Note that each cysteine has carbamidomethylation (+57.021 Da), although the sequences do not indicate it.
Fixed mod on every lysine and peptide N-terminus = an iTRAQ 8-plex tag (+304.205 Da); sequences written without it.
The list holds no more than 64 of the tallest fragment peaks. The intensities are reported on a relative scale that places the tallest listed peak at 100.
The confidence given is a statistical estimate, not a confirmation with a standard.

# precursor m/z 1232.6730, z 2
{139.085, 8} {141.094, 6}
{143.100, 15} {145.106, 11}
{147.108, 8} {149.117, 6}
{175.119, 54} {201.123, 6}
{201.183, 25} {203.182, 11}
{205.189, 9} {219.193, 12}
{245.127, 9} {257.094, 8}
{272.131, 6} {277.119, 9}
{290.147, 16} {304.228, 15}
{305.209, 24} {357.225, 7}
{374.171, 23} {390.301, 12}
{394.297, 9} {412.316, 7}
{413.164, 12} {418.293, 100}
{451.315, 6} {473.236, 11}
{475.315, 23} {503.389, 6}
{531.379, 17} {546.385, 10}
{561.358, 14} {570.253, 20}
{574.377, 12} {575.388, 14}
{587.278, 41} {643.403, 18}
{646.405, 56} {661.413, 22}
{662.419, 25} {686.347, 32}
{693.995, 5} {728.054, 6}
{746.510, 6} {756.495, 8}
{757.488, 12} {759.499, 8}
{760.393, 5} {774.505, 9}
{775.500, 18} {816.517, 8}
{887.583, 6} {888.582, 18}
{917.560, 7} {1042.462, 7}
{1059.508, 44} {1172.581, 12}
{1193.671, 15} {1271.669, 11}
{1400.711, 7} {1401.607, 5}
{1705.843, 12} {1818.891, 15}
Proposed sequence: LIDLGTFEVIPFEVPAEDR - 0.99
Formula: C107[13C]7H178N25[15N]O34
Precursor mass error: +4.5 ppm
Share of listed intensity explained: 56%
Protein's organism: Phaeodactylum tricornutum
Annotated peaks:
- 175.119: y1
- 245.127: int(PF)
- 272.131: y2-H2O
- 277.119: int(FE)
- 290.147: y2
- 374.171: int(PFE)
- 390.301: a1
- 413.164: int(PAED)
- 418.293: b1
- 473.236: int(PFEV)
- 503.389: a2
- 531.379: b2
- 570.253: y5-NH3
- 587.278: y5
- 646.405: b3
- 686.347: y6
- 759.499: b4
- 816.517: b5
- 917.560: b6
- 1059.508: y9
- 1172.581: y10
- 1193.671: b8
- 1271.669: y11
- 1400.711: y12
- 1705.843: y15
- 1818.891: y16

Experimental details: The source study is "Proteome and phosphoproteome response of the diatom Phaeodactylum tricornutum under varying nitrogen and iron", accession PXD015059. Origin (species): Phaeodactylum tricornutum. The diatom Phaeodactylum tricornutum was grown under varying iron levels over a diel cycle, or under short-term nitrogen changes with different nitrogen sources. The proteome and phosphoproteome were profiled with iTRAQ labelling to find phosphorylation changes tied to nutrient status. Sample details: material: cells. Protease used: trypsin. The instrument was LTQ Orbitrap Velos.